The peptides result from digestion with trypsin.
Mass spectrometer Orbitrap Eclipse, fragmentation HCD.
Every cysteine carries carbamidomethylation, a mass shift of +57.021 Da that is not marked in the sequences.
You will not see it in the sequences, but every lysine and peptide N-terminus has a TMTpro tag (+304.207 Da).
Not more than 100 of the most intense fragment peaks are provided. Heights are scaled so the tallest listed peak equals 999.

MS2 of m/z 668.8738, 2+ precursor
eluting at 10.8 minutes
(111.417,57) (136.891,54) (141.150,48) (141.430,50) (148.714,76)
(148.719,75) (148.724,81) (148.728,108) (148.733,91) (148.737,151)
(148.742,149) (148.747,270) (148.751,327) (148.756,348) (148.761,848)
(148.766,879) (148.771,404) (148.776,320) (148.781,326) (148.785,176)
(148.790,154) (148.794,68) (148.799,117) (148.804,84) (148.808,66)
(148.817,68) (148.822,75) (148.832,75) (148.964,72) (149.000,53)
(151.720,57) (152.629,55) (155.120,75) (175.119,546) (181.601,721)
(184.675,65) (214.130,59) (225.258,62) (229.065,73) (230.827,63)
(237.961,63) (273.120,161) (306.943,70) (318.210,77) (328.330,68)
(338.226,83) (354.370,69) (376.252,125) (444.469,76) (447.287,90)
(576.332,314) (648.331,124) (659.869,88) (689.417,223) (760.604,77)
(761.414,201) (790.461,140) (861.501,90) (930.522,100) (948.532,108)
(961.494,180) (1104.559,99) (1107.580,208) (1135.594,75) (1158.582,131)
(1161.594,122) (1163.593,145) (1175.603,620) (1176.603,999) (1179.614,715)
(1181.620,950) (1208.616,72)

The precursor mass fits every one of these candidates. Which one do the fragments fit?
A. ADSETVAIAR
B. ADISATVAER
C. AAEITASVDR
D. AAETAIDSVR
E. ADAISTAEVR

C
b and y ion matches: 3 for A, 3 for B, 11 for C, 7 for D and 3 for E.

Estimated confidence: confident
Ions assigned: y1 175.119 | y6 648.331 | y7 761.414 | y9 961.494 | b1 376.252 | b2 447.287 | b3 576.332 | b4 689.417 | b5 790.461 | b6 861.501 | b7 948.532 | y2-17 273.120 | b7-18 930.522 | parent-18^2+ 659.869